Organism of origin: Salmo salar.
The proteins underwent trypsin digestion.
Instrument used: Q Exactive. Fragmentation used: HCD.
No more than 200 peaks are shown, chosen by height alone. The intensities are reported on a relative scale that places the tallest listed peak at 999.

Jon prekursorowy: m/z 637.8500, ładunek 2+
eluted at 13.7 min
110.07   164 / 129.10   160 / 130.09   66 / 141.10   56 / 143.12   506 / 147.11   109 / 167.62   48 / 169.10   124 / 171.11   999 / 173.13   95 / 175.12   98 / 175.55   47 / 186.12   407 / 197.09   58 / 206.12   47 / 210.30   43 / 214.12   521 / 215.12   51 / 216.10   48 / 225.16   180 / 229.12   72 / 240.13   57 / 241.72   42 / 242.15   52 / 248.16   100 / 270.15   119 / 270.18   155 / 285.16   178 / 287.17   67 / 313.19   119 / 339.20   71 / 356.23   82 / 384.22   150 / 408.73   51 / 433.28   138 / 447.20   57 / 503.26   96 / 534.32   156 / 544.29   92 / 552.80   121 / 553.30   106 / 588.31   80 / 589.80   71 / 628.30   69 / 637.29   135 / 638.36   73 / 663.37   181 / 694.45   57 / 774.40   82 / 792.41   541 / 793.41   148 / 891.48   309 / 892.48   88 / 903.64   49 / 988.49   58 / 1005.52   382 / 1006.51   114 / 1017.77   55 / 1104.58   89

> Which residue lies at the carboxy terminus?
It is lysine (K).

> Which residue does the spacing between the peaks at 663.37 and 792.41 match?
A gap of 129.04 fits glutamate (E), residue mass 129.04.

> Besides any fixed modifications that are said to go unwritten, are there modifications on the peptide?
Yep: carbamidomethylation on K9.

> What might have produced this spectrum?
VAVNVEETK[Carbamidomethyl]TK (90%)

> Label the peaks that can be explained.
y1 at 147.11, y2 at 248.16, y3 at 433.28, y4 at 534.32, y5 at 663.37, y6 at 792.41, y7 at 891.48, y8 at 1005.52, y8++ at 503.26, y9 at 1104.58, y9++ at 552.80, y10++ at 588.31, b2 at 171.11, b3 at 270.18, b4 at 384.22, y1-H2O at 129.10, y1-NH3 at 130.09, y6-H2O at 774.40, y8-NH3 at 988.49, y9-NH3++ at 544.29, a2 at 143.12, a4 at 356.23, int(VN-CO) at 186.12, int(VN) at 214.12, int(VE) at 229.12, int(AVN) at 285.16, int(TK[Carbamidomethyl]) at 287.17, int(VNV) at 313.19, int(VN) iso1 at 215.12, y9++ iso1 at 553.30, y6 iso1 at 793.41

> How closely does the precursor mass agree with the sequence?
Taking 637.8512 as the calculated m/z, the error equals -1.8 ppm.

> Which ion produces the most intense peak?
m/z 171.11 is labelled b2, which refers to the first 2 residues (VA), charge 1+.

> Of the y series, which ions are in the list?
y1, y2, y3, y4, y5, y6, y7, y8, y9 and y10.